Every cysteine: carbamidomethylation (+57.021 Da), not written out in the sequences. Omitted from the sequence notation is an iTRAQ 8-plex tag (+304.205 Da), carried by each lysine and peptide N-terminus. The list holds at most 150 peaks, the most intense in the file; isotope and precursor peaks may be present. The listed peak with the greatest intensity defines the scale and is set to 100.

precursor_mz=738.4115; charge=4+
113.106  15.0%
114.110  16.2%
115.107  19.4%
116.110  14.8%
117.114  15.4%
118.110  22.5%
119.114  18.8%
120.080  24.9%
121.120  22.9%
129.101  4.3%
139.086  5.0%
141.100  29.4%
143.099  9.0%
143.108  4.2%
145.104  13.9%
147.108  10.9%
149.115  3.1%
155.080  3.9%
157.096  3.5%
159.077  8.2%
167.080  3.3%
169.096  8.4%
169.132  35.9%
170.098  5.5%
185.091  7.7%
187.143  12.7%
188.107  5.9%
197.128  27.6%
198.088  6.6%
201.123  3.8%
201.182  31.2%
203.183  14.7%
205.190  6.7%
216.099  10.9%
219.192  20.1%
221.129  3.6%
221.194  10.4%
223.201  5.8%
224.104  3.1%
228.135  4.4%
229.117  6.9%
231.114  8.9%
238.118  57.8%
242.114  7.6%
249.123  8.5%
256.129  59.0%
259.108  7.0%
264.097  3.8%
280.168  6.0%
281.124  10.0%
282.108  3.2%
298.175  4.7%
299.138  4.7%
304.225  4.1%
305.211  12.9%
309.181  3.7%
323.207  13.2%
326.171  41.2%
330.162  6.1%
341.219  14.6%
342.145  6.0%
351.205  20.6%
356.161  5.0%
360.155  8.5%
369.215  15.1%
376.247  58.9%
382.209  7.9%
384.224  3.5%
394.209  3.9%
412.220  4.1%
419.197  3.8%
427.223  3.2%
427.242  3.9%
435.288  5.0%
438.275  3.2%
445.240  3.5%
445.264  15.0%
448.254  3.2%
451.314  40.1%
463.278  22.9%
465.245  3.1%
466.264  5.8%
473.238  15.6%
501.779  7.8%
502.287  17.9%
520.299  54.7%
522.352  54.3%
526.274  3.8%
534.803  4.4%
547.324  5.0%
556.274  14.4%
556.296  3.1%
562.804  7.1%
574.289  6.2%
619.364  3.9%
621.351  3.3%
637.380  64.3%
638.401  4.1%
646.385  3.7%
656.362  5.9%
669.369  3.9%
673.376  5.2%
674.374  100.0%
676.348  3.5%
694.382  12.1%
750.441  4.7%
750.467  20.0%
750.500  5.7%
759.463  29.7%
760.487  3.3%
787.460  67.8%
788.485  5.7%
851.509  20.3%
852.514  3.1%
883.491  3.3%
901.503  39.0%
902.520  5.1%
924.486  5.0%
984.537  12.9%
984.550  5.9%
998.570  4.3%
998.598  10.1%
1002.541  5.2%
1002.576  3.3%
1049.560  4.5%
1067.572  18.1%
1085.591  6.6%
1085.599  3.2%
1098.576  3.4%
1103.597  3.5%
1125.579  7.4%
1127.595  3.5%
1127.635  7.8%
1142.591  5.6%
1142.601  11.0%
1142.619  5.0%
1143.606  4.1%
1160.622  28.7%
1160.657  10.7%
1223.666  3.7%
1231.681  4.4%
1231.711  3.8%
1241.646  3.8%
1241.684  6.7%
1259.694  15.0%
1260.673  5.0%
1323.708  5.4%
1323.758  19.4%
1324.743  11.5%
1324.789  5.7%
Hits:
1) ASGPGLNTTGVPASLPVEFTIDAK, probability 0.99
Share of listed intensity explained: 66%; Backbone bonds with an ion: 18 of 23; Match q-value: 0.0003; Protein match: Filamin-A (Flna, Q8BTM8); Protein positions: 1550-1573; Taxon: Mus musculus; Measured neutral mass: 2949.617 Da
Assigned peaks: 674.374 b(5) | 787.460 b(6) | 637.380 y(3) | 256.129 int(PAS) | 376.247 b(1) | 238.118 int(PAS-H2O) | 520.299 b(3) | 522.352 y(2) | 326.171 int(PVE) | 451.314 y(1) | 901.503 b(7) | 169.132 int(VP-CO) | 759.463 a(6) | 1160.622 b(10) | 197.128 int(VP) | 121.120 reporter ion | 463.278 b(2) | 118.110 reporter ion | 851.509 y(5) | 750.467 y(4) | 1323.758 y(9) | 115.107 reporter ion | 119.114 reporter ion | 502.287 b(3)-H2O | 114.110 reporter ion | 473.238 int(PVEF) | 117.114 reporter ion | 1259.694 b(11) | 445.264 b(2)-H2O | 113.106 reporter ion | 116.110 reporter ion | 305.211 tag ion | 984.537 b(8)-H2O | 231.114 int(FT-H2O) | 249.123 int(FT) | 169.096 int(PA) | 159.077 int(TG) | 382.209 int(PGLN) | 1127.635 y(7) | 242.114 int(SGP) | 229.117 int(VE) | 1241.684 b(11)-H2O | 1085.591 b(9)-H2O | 330.162 int(TID) | 656.362 b(5)-H2O | 466.264 int(PASLP) | 1002.541 b(8) | 1142.619 b(10)-H2O | 435.288 a(2) | 298.175 int(SLP) | 1231.681 a(11) | 228.135 int(LN) | 129.101 int(GV-CO) | 998.570 y(6) | 155.080 int(GP) | 619.364 y(3)-H2O | 201.123 int(SL) | 221.129 int(FT-CO) | 157.096 int(GV) | 1103.597 b(9) | 883.491 b(7)-H2O | 852.514 y(5) iso1 | 224.104 int(SGP-H2O)

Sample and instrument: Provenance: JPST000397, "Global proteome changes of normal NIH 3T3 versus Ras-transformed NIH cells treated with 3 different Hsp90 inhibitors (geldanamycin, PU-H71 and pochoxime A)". In terms of species, the sample is from Mus musculus. Conditions of this sample: material: cultured fibroblast cells; time: 24 h treatment; medium: DMEM with 10% fetal bovine serum; mixed in run: normal NIH-3T3 and Ras-transformed NIH-3T3 cells treated with vehicle (DMSO), geldanamycin, PU-H71 or pochoxime A. Enzyme: trypsin. Instrument of acquisition: TripleTOF 5600.